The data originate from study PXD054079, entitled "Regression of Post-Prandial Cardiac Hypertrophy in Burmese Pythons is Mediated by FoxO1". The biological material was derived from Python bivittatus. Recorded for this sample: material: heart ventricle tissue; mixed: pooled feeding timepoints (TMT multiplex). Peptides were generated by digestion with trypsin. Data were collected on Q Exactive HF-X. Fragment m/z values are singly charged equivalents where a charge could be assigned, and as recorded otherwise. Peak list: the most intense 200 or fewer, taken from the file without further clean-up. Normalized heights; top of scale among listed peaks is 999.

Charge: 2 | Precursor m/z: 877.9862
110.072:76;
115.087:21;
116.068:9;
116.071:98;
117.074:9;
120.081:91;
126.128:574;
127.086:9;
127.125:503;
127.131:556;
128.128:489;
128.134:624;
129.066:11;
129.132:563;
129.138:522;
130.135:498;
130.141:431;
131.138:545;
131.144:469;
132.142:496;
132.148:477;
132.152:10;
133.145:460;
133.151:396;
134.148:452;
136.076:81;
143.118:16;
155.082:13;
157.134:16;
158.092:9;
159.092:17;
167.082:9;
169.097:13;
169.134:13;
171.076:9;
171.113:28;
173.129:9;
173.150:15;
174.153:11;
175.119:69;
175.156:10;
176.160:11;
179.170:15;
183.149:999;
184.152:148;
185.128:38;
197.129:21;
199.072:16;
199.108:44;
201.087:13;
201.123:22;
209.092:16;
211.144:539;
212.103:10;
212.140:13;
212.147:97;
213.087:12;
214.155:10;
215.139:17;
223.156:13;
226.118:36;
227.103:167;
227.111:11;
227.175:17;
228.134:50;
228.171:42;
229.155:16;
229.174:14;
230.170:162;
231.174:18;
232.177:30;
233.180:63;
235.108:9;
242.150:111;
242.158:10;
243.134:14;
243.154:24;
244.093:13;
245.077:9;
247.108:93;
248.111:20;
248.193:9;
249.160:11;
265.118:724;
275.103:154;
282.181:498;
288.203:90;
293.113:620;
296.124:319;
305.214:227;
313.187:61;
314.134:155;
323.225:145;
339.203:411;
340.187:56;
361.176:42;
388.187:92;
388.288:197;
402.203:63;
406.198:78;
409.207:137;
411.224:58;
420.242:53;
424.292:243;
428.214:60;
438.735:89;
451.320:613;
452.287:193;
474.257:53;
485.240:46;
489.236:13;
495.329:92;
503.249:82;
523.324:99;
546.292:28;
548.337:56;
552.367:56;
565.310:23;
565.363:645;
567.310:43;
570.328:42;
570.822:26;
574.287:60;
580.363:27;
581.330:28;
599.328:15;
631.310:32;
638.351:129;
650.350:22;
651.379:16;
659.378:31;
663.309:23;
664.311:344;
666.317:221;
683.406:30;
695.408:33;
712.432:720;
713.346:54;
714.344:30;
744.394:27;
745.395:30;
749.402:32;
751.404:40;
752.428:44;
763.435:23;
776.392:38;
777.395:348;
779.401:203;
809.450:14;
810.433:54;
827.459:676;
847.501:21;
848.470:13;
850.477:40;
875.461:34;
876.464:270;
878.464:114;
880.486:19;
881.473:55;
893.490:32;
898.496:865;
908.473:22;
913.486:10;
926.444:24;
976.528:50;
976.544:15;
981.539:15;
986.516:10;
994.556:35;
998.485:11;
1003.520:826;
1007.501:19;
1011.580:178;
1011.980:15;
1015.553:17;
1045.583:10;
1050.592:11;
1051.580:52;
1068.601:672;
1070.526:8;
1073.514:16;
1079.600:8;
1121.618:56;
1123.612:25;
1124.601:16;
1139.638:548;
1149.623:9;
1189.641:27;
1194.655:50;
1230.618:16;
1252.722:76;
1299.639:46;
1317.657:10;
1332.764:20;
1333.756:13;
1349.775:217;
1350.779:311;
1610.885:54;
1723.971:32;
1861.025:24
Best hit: EYLPIAGLADFNK[TMTpro]
Estimated confidence: high
Next best: -
Mass error: +0.2 ppm
Matched intensity: 73%
Bonds covered: 11 of 12
Protein's organism: Python bivittatus
Measured neutral mass: 1753.958 Da
Explained peaks: y1 +K[TMTpro] (451.320), y2 +N (565.363), y3 +F (712.432), y4 +D (827.459), y5 +A (898.496), y6 +L (1011.580), y7 +G (1068.601), y8 +A (1139.638), y8^2 (570.328), y9 +I (1252.722), y10 +P (1349.775), b2 +EY (293.113), b3 +L (406.198), b4 +P (503.249), b7 +IAG (744.394), y2-NH3 (548.337), y3-NH3 (695.408), y4-H2O (809.450), y4-NH3 (810.433), y5-H2O (880.486), y5-NH3 (881.473), y6-NH3 (994.556), y7-H2O (1050.592), y7-NH3 (1051.580), y8-H2O (1121.618), b2-H2O (275.103), b3-H2O (388.187), b4-H2O (485.240), a2 (265.118), internal AG (129.066), internal GL-CO (143.118), internal IA-CO (157.134), internal GL (171.113), internal LP-CO (183.149), internal IA (185.128), internal LP (211.144), internal IAG (242.150), internal PIA (282.181), internal AGLA (313.187), internal PIAG (339.203), internal PIAGL (452.287), internal PIAGLA (523.324), immonium F (120.081), immonium Y (136.076), cleaved tag (305.214), reporter ion (126.128), reporter ion (127.125), reporter ion (127.131), reporter ion (128.128), reporter ion (128.134), reporter ion (129.132), reporter ion (129.138), reporter ion (130.135), reporter ion (130.141), reporter ion (131.138), reporter ion (131.144), reporter ion (132.142), reporter ion (132.148), reporter ion (132.152), reporter ion (133.145), reporter ion (133.151), reporter ion (134.148), internal LP-CO isotope (184.152), internal LP isotope (212.147), internal IAG isotope (243.154), y10 isotope (1350.779)